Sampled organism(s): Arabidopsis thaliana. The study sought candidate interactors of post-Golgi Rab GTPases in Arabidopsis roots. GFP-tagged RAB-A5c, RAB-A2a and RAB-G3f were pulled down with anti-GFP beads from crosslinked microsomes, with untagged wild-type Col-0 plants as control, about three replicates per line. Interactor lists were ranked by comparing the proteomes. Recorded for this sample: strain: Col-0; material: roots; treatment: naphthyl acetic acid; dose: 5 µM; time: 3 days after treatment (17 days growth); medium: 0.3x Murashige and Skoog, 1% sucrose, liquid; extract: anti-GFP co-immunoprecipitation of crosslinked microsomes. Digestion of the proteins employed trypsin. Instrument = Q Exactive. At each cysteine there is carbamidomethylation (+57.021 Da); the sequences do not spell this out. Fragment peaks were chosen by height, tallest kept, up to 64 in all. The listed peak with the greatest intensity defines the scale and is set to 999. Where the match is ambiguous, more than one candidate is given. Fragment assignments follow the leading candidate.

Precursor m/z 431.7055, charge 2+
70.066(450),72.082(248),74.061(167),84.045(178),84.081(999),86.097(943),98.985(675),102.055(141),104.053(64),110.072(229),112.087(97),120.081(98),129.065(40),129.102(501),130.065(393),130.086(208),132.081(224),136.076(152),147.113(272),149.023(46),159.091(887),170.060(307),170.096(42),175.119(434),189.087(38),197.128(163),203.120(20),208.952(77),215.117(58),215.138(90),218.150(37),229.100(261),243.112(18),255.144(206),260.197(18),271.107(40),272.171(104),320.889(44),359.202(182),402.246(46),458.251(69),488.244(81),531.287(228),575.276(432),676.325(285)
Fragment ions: 175.119 is y1 +R, 272.171 is y2 +P, 359.202 is y3 +S, 488.244 is y4 +E, 575.276 is y5 +S, 676.325 is y6 +T, 255.144 is y2-NH3, 70.066 is immonium P, 74.061 is immonium T, 84.045 is immonium E-H2O, 102.055 is immonium E, 112.087 is immonium R-NH3, 159.091 is immonium W
Best match: WTSESPR
Probability: 99%
Alternative assignments: -
Monoisotopic mass: 861.3981 Da | Precursor mass error: -1.9 ppm | Matched intensity: 35% | Backbone bonds with an ion: 6 of 6 | Observed mass: 861.396 Da | Order taken from the database: none